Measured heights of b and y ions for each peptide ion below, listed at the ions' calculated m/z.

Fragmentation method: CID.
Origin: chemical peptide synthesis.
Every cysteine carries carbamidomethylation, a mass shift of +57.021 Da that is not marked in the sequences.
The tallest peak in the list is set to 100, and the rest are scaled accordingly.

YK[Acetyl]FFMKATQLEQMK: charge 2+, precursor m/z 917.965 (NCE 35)
278.153 4 y(2)
334.176 30 b(2)
406.212 13 y(3)
474.745 3 y(8)^2
481.245 51 b(3)
530.270 2 b(8)^2
535.254 18 y(4)
538.792 3 y(9)^2
594.299 3 b(9)^2
604.312 5 y(10)^2
628.313 16 b(4)
648.339 22 y(5)
650.842 5 b(10)^2
677.846 2 y(11)^2
715.363 10 b(11)^2
751.381 44 y(12)^2
759.353 33 b(5)
776.397 15 y(6)
779.392 13 b(12)^2
836.433 25 y(13)^2
844.912 13 b(13)^2
877.445 52 y(7)
887.448 12 b(6)
948.482 100 y(8)
958.486 32 b(7)
1059.533 22 b(8)
1076.577 81 y(9)
1187.592 19 b(9)
1207.617 60 y(10)
1300.676 24 b(10)
1354.686 63 y(11)
1429.718 34 b(11)
1501.754 73 y(12)
1557.777 15 b(12)
1671.860 1 y(13)
1688.818 9 b(13)

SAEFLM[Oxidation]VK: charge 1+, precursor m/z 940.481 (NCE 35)
288.119 2 b(3)
393.217 36 y(3)
435.187 15 b(4)
506.301 25 y(4)
548.271 32 b(5)
653.369 100 y(5)
695.307 56 b(6)
782.412 33 y(6)
794.375 73 b(7)
853.449 3 y(7)

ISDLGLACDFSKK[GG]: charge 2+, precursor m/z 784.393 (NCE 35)
261.156 20 y(1)
316.150 14 b(3)
389.251 15 y(2)
429.234 6 b(4)
449.708 2 y(6)^2
476.283 21 y(3)
485.227 2 y(7)^2
486.256 20 b(5)
541.769 4 y(8)^2
570.279 9 y(9)^2
599.340 19 b(6)
623.351 29 y(4)
626.821 33 y(10)^2
654.319 3 b(12)^2
670.377 24 b(7)
684.335 24 y(11)^2
727.851 58 y(12)^2
738.378 35 y(5)
830.408 7 b(8)
898.409 75 y(6)
945.435 17 b(9)
969.446 100 y(7)
1082.530 24 y(8)
1092.503 10 b(10)
1139.551 56 y(9)
1179.535 8 b(11)
1252.635 5 y(10)
1307.630 24 b(12)
1367.662 4 y(11)

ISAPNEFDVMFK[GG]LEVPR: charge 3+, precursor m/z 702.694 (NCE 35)
201.123 2 b(2)
272.172 35 y(2)
371.240 29 y(3)
428.256 8 y(6)^2
500.283 24 y(4)
501.790 19 y(7)^2
567.310 11 y(8)^2
612.299 82 b(6)
613.367 45 y(5)
616.845 13 y(9)^2
674.358 13 y(10)^2
747.892 10 y(11)^2
759.367 3 b(7)
803.900 3 b(13)^2
812.414 5 y(12)^2
855.505 11 y(6)
868.422 5 b(14)^2
869.435 6 y(13)^2
874.394 6 b(8)
917.961 100 y(14)^2
953.480 42 y(15)^2
973.463 10 b(9)
996.996 73 y(16)^2
1002.573 16 y(7)
1104.503 6 b(10)
1133.614 3 y(8)
1232.682 2 y(9)
1251.571 3 b(11)

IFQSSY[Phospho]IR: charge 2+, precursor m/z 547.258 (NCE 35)
175.119 3 y(1)
261.160 37 b(2)
288.203 8 y(2)
309.636 2 y(4)^2
389.218 33 b(3)
417.181 57 y(6)^2
476.250 9 b(4)
490.716 34 y(7)^2
531.233 18 y(3)
563.282 3 b(5)
618.265 26 y(4)
705.297 100 y(5)
806.312 3 b(6)
833.355 20 y(6)
919.396 3 b(7)
980.424 5 y(7)

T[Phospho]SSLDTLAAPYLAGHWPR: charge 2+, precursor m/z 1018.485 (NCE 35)
458.251 10 y(3)
469.169 2 b(4)
548.788 2 y(9)^2
584.196 3 b(5)
595.310 4 y(4)
619.825 4 y(11)^2
652.331 18 y(5)
676.367 3 y(12)^2
685.244 2 b(6)
723.369 10 y(6)
726.891 33 y(13)^2
784.404 5 y(14)^2
789.864 3 b(15)^2
798.328 4 b(7)
836.453 7 y(7)
840.946 9 y(15)^2
869.365 4 b(8)
882.903 75 b(16)^2
884.462 16 y(16)^2
927.979 34 y(17)^2
931.430 3 b(17)^2
940.402 6 b(9)
999.516 3 y(8)
1096.569 100 y(9)
1167.606 50 y(10)
1238.643 32 y(11)
1313.602 2 b(12)
1351.727 8 y(12)
1452.775 8 y(13)
1567.802 2 y(14)
1578.720 3 b(15)
1764.799 3 b(16)

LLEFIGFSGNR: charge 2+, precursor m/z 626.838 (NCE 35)
227.175 14 b(2)
289.162 2 y(2)
346.183 14 y(3)
356.218 11 b(3)
375.698 1 y(7)^2
433.215 30 y(4)
503.286 24 b(4)
513.754 9 y(9)^2
570.296 4 y(10)^2
580.284 24 y(5)
616.370 41 b(5)
637.305 100 y(6)
673.392 13 b(6)
750.389 28 y(7)
820.460 16 b(7)
897.458 22 y(8)
907.492 9 b(8)
964.514 1 b(9)
1026.500 24 y(9)
1078.557 1 b(10)

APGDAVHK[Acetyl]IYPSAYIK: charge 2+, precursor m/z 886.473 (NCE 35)
260.197 3 y(2)
341.146 10 b(4)
412.183 5 b(5)
423.260 10 y(3)
466.253 3 b(9)^2
494.297 6 y(4)
511.251 10 b(6)
547.785 2 b(10)^2
562.821 2 y(9)^2
581.329 7 y(5)
596.311 3 b(11)^2
631.351 38 y(10)^2
639.828 6 b(12)^2
648.310 21 b(7)
675.346 19 b(13)^2
678.382 78 y(6)
680.885 11 y(11)^2
716.403 32 y(12)^2
756.878 39 b(14)^2
773.917 18 y(13)^2
802.428 100 y(14)^2
813.420 21 b(15)^2
818.416 43 b(8)
841.445 74 y(7)
850.954 37 y(15)^2
931.500 60 b(9)
954.529 50 y(8)
1094.563 78 b(10)
1124.635 38 y(9)
1191.616 3 b(11)
1261.694 52 y(10)
1278.648 4 b(12)
1349.685 9 b(13)
1360.762 7 y(11)
1431.799 5 y(12)
1512.748 15 b(14)
1603.848 1 y(14)
1625.832 8 b(15)

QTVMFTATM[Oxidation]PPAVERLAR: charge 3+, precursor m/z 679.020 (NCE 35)
230.114 3 b(2)
258.174 3 y(4)^2
329.182 2 b(3)
456.275 2 y(8)^2
460.222 16 b(4)
504.801 36 y(9)^2
515.341 2 y(4)
578.319 15 y(10)^2
607.291 10 b(5)
628.843 35 y(11)^2
644.384 8 y(5)
664.361 39 y(12)^2
708.339 3 b(6)
714.885 100 y(13)^2
743.452 2 y(6)
779.376 2 b(7)
788.419 81 y(14)^2
814.489 1 y(7)
838.910 1 b(15)^2
853.939 49 y(15)^2
880.423 1 b(8)
895.452 6 b(16)^2
903.474 54 y(16)^2
911.542 8 y(8)
930.971 4 b(17)^2
953.997 3 y(17)^2

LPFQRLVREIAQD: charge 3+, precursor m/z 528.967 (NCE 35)
211.144 2 b(2)
262.103 3 y(2)
321.690 1 b(5)^2
333.140 2 y(3)
358.213 1 b(3)
378.232 2 b(6)^2
415.722 4 y(7)^2
427.766 4 b(7)^2
446.225 3 y(4)
472.264 7 y(8)^2
486.271 53 b(4)
505.817 3 b(8)^2
550.315 2 y(9)^2
570.338 3 b(9)^2
575.267 1 y(5)
614.344 4 y(10)^2
626.880 10 b(10)^2
642.372 3 b(5)
662.398 52 b(11)^2
687.878 36 y(11)^2
726.428 100 b(12)^2
736.404 28 y(12)^2
830.437 1 y(7)
943.521 1 y(8)

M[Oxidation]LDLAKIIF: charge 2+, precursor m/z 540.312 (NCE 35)
166.086 25 y(1)
261.127 14 b(2)
279.170 17 y(2)
376.154 10 b(3)
392.254 5 y(3)
401.231 18 b(7)^2
457.773 55 b(8)^2
489.238 11 b(4)
520.349 10 y(4)
560.275 13 b(5)
591.386 17 y(5)
688.370 11 b(6)
704.471 13 y(6)
801.454 82 b(7)
819.497 29 y(7)
914.538 100 b(8)
932.582 1 y(8)

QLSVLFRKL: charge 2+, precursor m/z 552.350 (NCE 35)
242.150 25 b(2)
260.197 11 y(2)
282.187 1 y(4)^2
329.182 8 b(3)
338.729 5 y(5)^2
388.263 6 y(6)^2
416.298 25 y(3)
422.756 8 b(7)^2
428.250 5 b(4)
431.779 39 y(7)^2
486.803 70 b(8)^2
488.321 16 y(8)^2
541.334 4 b(5)
563.366 53 y(4)
676.450 71 y(5)
775.519 22 y(6)
844.504 15 b(7)
862.551 100 y(7)
972.599 7 b(8)
975.635 3 y(8)